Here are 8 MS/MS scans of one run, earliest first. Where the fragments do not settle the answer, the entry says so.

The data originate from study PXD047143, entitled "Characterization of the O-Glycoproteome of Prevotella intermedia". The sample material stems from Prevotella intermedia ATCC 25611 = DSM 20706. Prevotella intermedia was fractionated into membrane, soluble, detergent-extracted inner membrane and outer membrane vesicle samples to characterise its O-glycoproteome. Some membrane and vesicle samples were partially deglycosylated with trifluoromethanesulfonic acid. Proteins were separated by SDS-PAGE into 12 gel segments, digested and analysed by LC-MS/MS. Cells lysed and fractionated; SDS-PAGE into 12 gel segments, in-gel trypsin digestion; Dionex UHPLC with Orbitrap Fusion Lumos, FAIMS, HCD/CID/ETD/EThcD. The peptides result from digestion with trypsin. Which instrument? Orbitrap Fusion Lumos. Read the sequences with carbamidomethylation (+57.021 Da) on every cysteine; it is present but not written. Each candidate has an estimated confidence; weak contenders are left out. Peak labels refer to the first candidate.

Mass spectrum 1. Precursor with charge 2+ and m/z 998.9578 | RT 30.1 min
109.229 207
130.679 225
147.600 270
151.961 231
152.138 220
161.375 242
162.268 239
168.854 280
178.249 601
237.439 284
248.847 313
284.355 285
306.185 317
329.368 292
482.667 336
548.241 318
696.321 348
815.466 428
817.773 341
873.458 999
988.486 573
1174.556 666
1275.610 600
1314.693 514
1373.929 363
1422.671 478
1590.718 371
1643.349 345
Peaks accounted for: 873.46 (y8) | 988.49 (y9 +D) | 1174.56 (y10 +W) | 1275.61 (y11 +T) | 1422.67 (y12 +F)
Potential peptides:
1. GTSNGGTFTWDGNDLNGKR [0.90]
Mods: none; Theoretical neutral mass: 1995.9035 Da; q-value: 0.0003; Observed mass: 1995.901 Da; Order not shown by the fragments: G1-T7, G12-R19

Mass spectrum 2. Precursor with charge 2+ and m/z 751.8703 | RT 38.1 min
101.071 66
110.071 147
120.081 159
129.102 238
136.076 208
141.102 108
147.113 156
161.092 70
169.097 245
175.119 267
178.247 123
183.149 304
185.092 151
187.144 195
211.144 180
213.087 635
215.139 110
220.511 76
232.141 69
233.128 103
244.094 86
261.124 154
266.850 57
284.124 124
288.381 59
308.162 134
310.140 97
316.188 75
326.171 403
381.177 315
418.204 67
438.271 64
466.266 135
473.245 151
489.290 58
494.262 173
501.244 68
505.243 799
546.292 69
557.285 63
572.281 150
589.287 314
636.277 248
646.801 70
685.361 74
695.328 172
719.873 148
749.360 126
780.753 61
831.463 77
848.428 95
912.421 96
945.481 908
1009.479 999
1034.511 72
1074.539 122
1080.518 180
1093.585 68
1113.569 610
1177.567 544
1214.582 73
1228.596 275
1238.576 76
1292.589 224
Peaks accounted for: 175.12 (y1 +R) | 418.20 (y4 +GAD) | 636.28 (y6 +AM(ox)) | 749.36 (y7 +I) | 912.42 (y8 +Y) | 1009.48 (y9 +P) | 505.24 (y9(2+)) | 1080.52 (y10 +A) | 1177.57 (y11 +P) | 589.29 (y11(2+)) | 1292.59 (y12 +D) | 646.80 (y12(2+)) | 695.33 (y13(2+) +P) | 211.14 (b2 +LP) | 326.17 (b3 +D) | 494.26 (b5 +PA) | 501.24 (y5-CH4SO) | 572.28 (y6-CH4SO) | 685.36 (y7-CH4SO) | 848.43 (y8-CH4SO) | 945.48 (y9-CH4SO) | 473.25 (y9-CH4SO(2+)) | 1113.57 (y11-CH4SO) | 557.29 (y11-CH4SO(2+)) | 1228.60 (y12-CH4SO) | 308.16 (b3-H2O) | 183.15 (a2) | 466.27 (a5) | 719.87 (p-CH4SO(2+)) | 141.10 (int. PA-CO) | 169.10 (int. PA) | 185.09 (int. PD-CO) | 213.09 (int. PD) | 233.13 (int. PY-CO) | 244.09 (int. GAD) | 261.12 (int. PY) | 284.12 (int. DPA) | 310.14 (int. PDP) | 381.18 (int. PDPA) | 136.08 (imm(Y))
Potential peptides:
1. LPDPAPYIAM(ox)GADR [0.99]
Mods: oxidation on M10; Theoretical neutral mass: 1501.7235 Da; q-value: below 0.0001; Observed mass: 1501.726 Da; Order not shown by the fragments: A9-M10, G11-D13

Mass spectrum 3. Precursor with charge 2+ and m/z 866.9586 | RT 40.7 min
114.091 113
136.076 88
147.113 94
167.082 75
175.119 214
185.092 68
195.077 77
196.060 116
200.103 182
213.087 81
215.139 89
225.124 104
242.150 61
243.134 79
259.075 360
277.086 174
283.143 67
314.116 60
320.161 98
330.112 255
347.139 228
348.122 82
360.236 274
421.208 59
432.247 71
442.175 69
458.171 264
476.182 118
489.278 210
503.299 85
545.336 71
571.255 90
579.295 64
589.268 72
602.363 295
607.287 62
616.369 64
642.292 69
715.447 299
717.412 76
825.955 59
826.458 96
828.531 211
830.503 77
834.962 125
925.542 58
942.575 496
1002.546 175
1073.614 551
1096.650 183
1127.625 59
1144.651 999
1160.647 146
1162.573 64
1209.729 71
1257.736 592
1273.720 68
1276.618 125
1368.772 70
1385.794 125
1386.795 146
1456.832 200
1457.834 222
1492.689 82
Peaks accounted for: 175.12 (y1 +R) | 360.24 (y3 +GK) | 489.28 (y4 +E) | 602.36 (y5 +L) | 715.45 (y6 +L) | 828.53 (y7 +L) | 942.58 (y8 +N) | 1073.61 (y9 +M) | 1144.65 (y10 +A) | 1257.74 (y11 +L) | 1385.79 (y12 +Q) | 1456.83 (y13 +A) | 277.09 (b2 +EM(ox)) | 348.12 (b3 +A) | 476.18 (b4 +Q) | 589.27 (b5 +L) | 925.54 (y8-NH3) | 1127.63 (y10-NH3) | 1368.77 (y12-NH3) | 213.09 (b2-CH4SO) | 259.08 (b2-H2O) | 330.11 (b3-H2O) | 458.17 (b4-H2O) | 571.26 (b5-H2O) | 642.29 (b6-H2O) | 834.96 (p-CH4SO(2+)) | 200.10 (int. AQ) | 215.14 (int. LE-CO) | 225.12 (int. LE-H2O) | 242.15 (int. QL) | 243.13 (int. LE) | 347.14 (int. M(ox)AQ) | 1386.80 (y12 iso1) | 1457.83 (y13 iso1)
Potential peptides:
1. EM(ox)AQLAMNLLLEGKR [0.99]
Mods: oxidation on M2; Theoretical neutral mass: 1731.9012 Da; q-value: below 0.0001; Observed mass: 1731.903 Da; Order not shown by the fragments: E1-M2, G13-K14

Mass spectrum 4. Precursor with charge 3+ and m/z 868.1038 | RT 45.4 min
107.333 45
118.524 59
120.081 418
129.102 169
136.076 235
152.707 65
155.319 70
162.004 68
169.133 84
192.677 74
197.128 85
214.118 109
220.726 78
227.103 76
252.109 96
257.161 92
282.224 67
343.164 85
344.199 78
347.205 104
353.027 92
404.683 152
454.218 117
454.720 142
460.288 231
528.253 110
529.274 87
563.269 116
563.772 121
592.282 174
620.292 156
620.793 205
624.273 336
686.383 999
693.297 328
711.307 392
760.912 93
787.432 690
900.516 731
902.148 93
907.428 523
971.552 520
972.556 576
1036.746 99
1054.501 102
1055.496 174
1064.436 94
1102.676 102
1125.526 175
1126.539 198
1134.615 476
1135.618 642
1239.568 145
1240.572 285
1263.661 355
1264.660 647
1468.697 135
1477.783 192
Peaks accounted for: 528.25 (y4) | 1054.50 (y8) | 1125.53 (y9 +A) | 563.27 (y9(2+)) | 1468.70 (y13) | 1134.62 (b11) | 1477.78 (b15) | 129.10 (y1-H2O) | 136.08 (imm(Y)) | 563.77 (y9(2+) iso1) | 1126.54 (y9 iso1) | 1135.62 (b11 iso1)
Potential peptides:
1. (pyro)-QAADVAKRPTLNSAAAIYSYM(ox)HPK [0.60]
Observed mass: 2601.290 Da

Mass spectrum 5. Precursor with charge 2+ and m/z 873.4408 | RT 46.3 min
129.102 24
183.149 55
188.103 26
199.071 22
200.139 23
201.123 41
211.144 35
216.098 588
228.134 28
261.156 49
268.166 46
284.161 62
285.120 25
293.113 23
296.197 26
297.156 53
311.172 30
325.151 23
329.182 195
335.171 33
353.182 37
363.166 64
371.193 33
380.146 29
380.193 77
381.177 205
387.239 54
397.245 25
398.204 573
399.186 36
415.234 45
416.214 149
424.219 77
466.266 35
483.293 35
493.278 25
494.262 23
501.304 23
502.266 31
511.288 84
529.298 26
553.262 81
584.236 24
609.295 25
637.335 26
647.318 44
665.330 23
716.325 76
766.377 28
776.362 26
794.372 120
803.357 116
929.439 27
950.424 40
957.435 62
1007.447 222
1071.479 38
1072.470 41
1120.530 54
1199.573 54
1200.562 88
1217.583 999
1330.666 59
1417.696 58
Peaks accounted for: 261.16 (y2 +NK) | 424.22 (y3 +Y) | 553.26 (y4 +E) | 716.33 (y5 +Y) | 803.36 (y6 +S) | 950.42 (y7 +F) | 1007.45 (y8 +G) | 1120.53 (y9 +I) | 1217.58 (y10 +P) | 609.30 (y10(2+)) | 1330.67 (y11 +I) | 1417.70 (y12 +S) | 216.10 (b2 +TN) | 329.18 (b3 +L) | 416.21 (b4 +S) | 529.30 (b5 +I) | 129.10 (y1-H2O) | 1199.57 (y10-H2O) | 1200.56 (y10-NH3) | 199.07 (b2-NH3) | 311.17 (b3-H2O) | 398.20 (b4-H2O) | 399.19 (b4-NH3) | 511.29 (b5-H2O) | 188.10 (a2) | 501.30 (a5) | 183.15 (int. IP-CO) | 200.14 (int. NL-CO) | 201.12 (int. LS) | 211.14 (int. IP) | 228.13 (int. NL) | 268.17 (int. PIG) | 293.11 (int. YE) | 380.15 (int. SYE) | 415.23 (int. PIGF) | 502.27 (int. PIGFS) | 665.33 (int. PIGFSY)
Potential peptides:
1. TNLSIPIGFSYEYNK [0.99]
Mods: none; Theoretical neutral mass: 1744.8672 Da; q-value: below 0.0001; Observed mass: 1744.867 Da; Order not shown by the fragments: T1-N2, N14-K15

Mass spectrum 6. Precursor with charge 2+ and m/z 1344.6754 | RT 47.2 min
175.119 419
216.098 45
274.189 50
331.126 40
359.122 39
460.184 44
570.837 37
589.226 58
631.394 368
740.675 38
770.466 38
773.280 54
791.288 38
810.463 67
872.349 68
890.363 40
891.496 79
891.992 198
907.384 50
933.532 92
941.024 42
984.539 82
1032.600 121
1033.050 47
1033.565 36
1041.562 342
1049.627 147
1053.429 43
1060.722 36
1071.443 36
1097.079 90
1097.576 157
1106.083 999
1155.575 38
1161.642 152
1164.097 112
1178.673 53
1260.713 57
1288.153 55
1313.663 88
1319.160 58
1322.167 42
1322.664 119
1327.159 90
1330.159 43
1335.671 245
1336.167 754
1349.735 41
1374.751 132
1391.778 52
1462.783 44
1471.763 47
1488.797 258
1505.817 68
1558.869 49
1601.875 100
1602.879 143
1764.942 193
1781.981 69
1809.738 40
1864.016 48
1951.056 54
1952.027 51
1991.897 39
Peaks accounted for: 175.12 (y1 +R) | 274.19 (y2 +V) | 631.39 (y5 +PFL) | 1049.63 (y8 +VYR) | 1178.67 (y9 +E) | 1391.78 (y11 +NV) | 1505.82 (y12 +N) | 1781.98 (y14 +YI) | 891.50 (y14(2+)) | 941.02 (y15(2+) +V) | 984.54 (y16(2+) +S) | 1041.56 (y17(2+) +N) | 1106.08 (y18(2+) +E) | 216.10 (b3 +GGT) | 907.38 (b9) | 770.47 (y6-NH3) | 933.53 (y7-NH3) | 1032.60 (y8-NH3) | 1161.64 (y9-NH3) | 1260.71 (y10-NH3) | 1374.75 (y11-NH3) | 1488.80 (y12-NH3) | 1601.88 (y13-NH3) | 1764.94 (y14-NH3) | 1864.02 (y15-NH3) | 1951.06 (y16-NH3) | 1033.05 (y17-NH3(2+)) | 1097.08 (y18-H2O(2+)) | 1097.58 (y18-NH3(2+)) | 460.18 (b5-H2O) | 589.23 (b6-H2O) | 791.29 (b8-NH3) | 1335.67 (p-H2O(2+)) | 1336.17 (p-NH3(2+)) | 331.13 (int. ENS) | 359.12 (int. DEN) | 1602.88 (y13-NH3 iso1)
Potential peptides:
1. GGTFDENSVYINNVEVYRPFLVR [0.99]
Mods: none; Theoretical neutral mass: 2687.3344 Da; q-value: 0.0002; Observed mass: 2687.336 Da; Order not shown by the fragments: G1-T3, F4-D5, Y10-I11, N13-V14, V16-R18, P19-L21

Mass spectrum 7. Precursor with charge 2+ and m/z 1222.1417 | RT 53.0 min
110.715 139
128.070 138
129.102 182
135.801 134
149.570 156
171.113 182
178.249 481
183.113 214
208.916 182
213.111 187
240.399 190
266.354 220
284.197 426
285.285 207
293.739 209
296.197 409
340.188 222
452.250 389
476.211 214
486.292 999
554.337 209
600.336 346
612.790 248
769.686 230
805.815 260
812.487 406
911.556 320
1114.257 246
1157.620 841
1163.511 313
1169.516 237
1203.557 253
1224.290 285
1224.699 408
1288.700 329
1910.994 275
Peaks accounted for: 486.29 (y4) | 600.34 (y5 +N) | 812.49 (y7 +VL) | 911.56 (y8 +V) | 1288.70 (y11 +M(ox)MV) | 171.11 (b2 +GI) | 284.20 (b3 +I) | 129.10 (y1-H2O) | 1224.70 (y11-CH4SO) | 452.25 (b5-NH3) | 340.19 (int. PIE)
Potential peptides:
1. GIIANPNCTTIM(ox)MVVVLNPIEK [0.45]
2. GIIANPNCTTIMM(ox)VVVLNPIEK [0.45]
Observed mass: 2442.269 Da

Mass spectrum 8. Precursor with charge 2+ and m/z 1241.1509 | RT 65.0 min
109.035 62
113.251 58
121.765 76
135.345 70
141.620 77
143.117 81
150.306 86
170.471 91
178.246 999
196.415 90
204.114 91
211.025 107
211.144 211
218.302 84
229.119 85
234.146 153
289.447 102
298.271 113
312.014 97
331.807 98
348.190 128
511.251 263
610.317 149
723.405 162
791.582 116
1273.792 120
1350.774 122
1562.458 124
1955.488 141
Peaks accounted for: 234.15 (y2 +SK) | 348.19 (y3 +N) | 511.25 (y4 +Y) | 610.32 (y5 +V) | 723.41 (y6 +L) | 143.12 (a2)
Potential peptides:
1. AVPIVESM(ox)AAM(ox)TILDALLVYNSK [0.60]
Observed mass: 2480.287 Da